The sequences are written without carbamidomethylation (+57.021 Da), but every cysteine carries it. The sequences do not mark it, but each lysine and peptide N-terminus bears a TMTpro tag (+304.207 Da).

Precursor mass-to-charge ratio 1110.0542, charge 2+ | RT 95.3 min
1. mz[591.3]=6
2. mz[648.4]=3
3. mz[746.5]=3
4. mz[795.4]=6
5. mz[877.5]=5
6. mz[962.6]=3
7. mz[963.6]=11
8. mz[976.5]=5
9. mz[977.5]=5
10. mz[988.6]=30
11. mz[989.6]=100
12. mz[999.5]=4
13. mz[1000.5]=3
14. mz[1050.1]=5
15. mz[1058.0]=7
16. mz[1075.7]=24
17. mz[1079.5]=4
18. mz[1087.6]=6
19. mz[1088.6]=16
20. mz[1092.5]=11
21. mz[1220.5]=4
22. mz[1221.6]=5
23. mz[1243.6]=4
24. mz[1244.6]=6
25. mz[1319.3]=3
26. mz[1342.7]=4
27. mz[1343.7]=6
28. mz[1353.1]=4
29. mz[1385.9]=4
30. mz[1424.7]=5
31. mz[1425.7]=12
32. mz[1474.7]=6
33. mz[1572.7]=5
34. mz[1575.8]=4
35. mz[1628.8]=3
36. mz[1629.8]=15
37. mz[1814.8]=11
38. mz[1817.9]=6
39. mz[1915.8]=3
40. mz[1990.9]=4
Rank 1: TGQGFGFDEVMTLELDR
Probability correct: 90%
Lower-ranked matches: nothing close
Modifications: only the fixed ones; Formula: C91[13C]7H152N22[15N]2O32S; Monoisotopic mass: 2218.0901 Da; Intensity explained: 20%; Bonds covered: 7 of 16; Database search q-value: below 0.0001; Source protein: TerD domain-containing protein (KY5_5934c, A0A291QH69); Residues: 68-84; Precursor neutral mass: 2218.094 Da; Order taken from the database: T1-Q3, G6-F7, D8-E9, T12-R17
Matched peaks: 591.3 = b3, 648.4 = b4, 746.5 = y6, 795.4 = b5, 877.5 = y7, 976.5 = y8, 999.5 = b7, 1087.6 = y9-H2O, 1088.6 = y9-NH3, 1220.5 = y10, 1243.6 = b9, 1342.7 = b10, 1424.7 = y12, 1628.8 = y14

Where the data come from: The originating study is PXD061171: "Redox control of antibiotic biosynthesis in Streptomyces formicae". Taxon: Streptomyces formicae. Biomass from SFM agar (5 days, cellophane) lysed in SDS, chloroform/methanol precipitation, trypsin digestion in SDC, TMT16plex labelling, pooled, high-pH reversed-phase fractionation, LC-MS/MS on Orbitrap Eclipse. Recorded for this sample: material: whole-cell biomass; medium: SFM agar; time: 5 days growth. The digestion used trypsin. The peptide ions were fragmented by CID; the mass spectrometer was Orbitrap Eclipse. Fragment m/z values are accurate only to about 0.5.